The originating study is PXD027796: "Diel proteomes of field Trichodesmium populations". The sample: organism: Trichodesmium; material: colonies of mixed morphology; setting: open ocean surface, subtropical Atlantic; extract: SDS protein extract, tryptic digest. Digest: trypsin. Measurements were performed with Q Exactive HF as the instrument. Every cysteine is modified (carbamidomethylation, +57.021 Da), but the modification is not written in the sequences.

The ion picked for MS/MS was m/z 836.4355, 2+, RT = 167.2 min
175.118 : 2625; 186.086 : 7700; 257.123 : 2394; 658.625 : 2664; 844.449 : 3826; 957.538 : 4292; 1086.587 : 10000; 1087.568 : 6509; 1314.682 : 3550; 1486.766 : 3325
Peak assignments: {"y1 +R": 175.118, "y7": 844.449, "y8 +I": 957.538, "y11 +DIE": 1314.682, "y13 +AT": 1486.766, "b2 +GQ": 186.086, "b3 +A": 257.123}
Best candidate: GQATDIEIEANEILR
Certainty: 0.90
Modifications: none
Monoisotopic mass: 1670.8475 Da
Precursor error: +5.3 ppm
Explained intensity: 59%
Backbone bonds with an ion: 6 of 14
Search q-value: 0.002
Measured neutral mass: 1670.856 Da